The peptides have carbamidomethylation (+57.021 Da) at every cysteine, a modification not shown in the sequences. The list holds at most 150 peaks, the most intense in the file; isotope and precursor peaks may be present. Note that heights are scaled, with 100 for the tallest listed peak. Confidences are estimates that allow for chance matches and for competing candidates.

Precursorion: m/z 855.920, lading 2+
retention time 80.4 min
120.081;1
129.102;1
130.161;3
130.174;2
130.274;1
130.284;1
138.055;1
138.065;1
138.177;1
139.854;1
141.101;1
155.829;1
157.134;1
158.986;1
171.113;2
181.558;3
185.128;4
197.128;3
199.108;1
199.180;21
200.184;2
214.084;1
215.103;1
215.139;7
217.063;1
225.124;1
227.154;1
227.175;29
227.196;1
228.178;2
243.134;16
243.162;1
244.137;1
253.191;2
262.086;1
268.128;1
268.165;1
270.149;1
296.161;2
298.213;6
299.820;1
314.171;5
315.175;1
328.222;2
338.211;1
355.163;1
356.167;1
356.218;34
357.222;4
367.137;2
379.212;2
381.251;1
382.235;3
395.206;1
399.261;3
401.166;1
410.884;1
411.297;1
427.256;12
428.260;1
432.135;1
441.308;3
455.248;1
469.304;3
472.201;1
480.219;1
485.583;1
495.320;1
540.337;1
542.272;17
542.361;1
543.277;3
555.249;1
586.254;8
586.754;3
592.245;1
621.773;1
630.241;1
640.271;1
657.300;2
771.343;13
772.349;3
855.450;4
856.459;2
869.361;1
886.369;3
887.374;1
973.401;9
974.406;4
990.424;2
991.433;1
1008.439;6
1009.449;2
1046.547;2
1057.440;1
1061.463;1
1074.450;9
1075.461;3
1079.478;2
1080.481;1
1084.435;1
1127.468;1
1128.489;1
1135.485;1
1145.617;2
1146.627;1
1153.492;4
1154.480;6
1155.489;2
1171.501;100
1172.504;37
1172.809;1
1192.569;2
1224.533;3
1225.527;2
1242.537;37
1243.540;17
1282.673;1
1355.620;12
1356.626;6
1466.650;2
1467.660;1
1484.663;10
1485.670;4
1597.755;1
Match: ILEIAPTSDNDFGRY (confidence 99%)
PTMs: none
Protein match: Neural cell adhesion molecule 2 (NCAM2, O15394)
Protein positions: 459-473
Neutral mass: 1709.825 Da
Peptide ends: one end was not made by the enzyme
Stretches of unproven order: G13-Y15
Assigned peaks: y3 395.206, y4 542.272, y5 657.300, y6 771.343, y7 886.369, y8 973.401, y9 1074.450, y10 1171.501, y10^2+ 586.254, y11 1242.537, y11^2+ 621.773, y12 1355.620, y13 1484.663, y14 1597.755, b2 227.175, b3 356.218, b4 469.304, b5 540.337, y5-17 640.271, y10-18 1153.492, y10-17 1154.480, y11-18 1224.533, y13-18 1466.650, b3-18 338.211, a2 199.180, a3 328.222, a4 441.308, internal-IA-28 157.134, internal-PT-28 171.113, internal-IA 185.128, internal-PT 199.108, internal-LE-28 215.139, internal-LE-18 225.124, internal-LE 243.134, internal-EIA-18 296.161, internal-EIA 314.171, internal-PTSD 401.166, internal-LEIA 427.256, internal-SDND 432.135, internal-PTSDND 630.241, imm F 120.081, a2 iso1 200.184, b2 iso1 228.178, internal-LE iso1 244.137, internal-EIA iso1 315.175, b3 iso1 357.222, internal-LEIA iso1 428.260, y4 iso1 543.277, y10^2+ iso1 586.754, y6 iso1 772.349, y7 iso1 887.374, y8 iso1 974.406, y9 iso1 1075.461, y10-17 iso1 1155.489, y10 iso1 1172.504, y11-18 iso1 1225.527, y11 iso1 1243.540, y12 iso1 1356.626, y13-18 iso1 1467.660, y13 iso1 1485.670

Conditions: Sample from Homo sapiens. The digestion used chymotrypsin. Instrument = Orbitrap Eclipse; fragmentation = HCD.